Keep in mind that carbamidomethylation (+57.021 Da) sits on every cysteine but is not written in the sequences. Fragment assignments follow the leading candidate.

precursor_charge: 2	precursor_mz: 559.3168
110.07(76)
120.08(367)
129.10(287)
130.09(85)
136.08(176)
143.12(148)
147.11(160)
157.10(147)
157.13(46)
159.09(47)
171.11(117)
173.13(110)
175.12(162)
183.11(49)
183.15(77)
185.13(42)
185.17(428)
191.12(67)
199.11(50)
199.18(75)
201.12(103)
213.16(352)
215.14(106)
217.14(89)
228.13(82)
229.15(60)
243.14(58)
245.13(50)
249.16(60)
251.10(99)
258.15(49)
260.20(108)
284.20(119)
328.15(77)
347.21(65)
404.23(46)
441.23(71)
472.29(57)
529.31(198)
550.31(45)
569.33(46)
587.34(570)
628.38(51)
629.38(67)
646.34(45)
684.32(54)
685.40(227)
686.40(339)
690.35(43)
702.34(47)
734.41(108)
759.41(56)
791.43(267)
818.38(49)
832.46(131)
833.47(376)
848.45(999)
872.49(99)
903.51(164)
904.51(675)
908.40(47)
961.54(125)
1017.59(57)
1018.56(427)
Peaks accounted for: imm F 120.08 | a2 129.10 | y1-NH3 130.09 | y1 147.11 | b2 157.10 | internal GLG 228.13 | y2 260.20 | internal PTE 328.15 | internal PTEL 441.23 | parent-H2O 2+ 550.31 | y5-H2O 569.33 | y5 587.34 | y6 734.41 | y7 791.43 | y8 848.45 | y9 961.54 | y10 1018.56
First choice: VGLGGFPTELK (prob. 0.99)
Modifications: none | Precursor mass error: +1.0 ppm | Explained intensity: 41% | Precursor neutral mass: 1116.619 Da | Residues the ladder does not order: P7-E9

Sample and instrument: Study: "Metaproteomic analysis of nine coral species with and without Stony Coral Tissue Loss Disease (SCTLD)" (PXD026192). Sample details: organism: Meandrina meandrites; material: coral nubbin (tissue with skeleton). The protease used was trypsin. MS used: Orbitrap Fusion Lumos.